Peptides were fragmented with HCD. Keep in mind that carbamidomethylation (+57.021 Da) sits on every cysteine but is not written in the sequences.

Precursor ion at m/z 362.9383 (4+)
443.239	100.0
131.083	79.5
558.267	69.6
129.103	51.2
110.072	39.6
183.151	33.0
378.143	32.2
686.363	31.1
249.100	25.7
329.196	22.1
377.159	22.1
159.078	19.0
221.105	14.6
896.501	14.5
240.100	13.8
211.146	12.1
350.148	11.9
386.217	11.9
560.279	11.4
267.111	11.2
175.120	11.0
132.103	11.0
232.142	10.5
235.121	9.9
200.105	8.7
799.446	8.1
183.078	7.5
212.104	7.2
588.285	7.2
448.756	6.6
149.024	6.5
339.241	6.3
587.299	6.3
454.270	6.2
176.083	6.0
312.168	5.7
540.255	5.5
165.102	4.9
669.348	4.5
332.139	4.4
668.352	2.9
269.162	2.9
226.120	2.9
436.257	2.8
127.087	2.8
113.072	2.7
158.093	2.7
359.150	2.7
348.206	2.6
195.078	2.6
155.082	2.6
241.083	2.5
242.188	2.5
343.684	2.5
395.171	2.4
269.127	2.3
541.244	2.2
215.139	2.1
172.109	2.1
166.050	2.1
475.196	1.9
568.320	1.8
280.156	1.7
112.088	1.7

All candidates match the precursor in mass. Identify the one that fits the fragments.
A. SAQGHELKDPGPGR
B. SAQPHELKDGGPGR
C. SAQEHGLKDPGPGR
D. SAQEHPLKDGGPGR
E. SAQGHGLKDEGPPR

Option D. Number of matched b and y ions: 6 for A, 11 for B, 8 for C, 13 for D and 2 for E.

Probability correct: 0.99
Identified fragments:
ion	m/z
immonium H	110.072
immonium R-NH3	112.088
int. GP-CO	127.087
a2	131.083
int. GP	155.082
y1-NH3	158.093
b2	159.078
y3(2+)	165.102
int. AQ-CO	172.109
y1	175.120
int. PL-CO	183.151
int. AQ	200.105
int. PL	211.146
int. GGP	212.104
y2	232.142
int. HP	235.121
int. LK	242.188
int. EH-H2O	249.100
int. EH	267.111
b3-H2O	269.127
y3-NH3	312.168
y3	329.196
int. PLK	339.241
y7(2+)	343.684
int. HPL	348.206
int. QEH-H2O	377.159
y4	386.217
int. QEH	395.171
y5	443.239
y9(2+)	448.756
int. PLKD	454.270
y6-H2O	540.255
y6-NH3	541.244
y6	558.267
y7-H2O	668.352
y7	686.363
y8	799.446
y9	896.501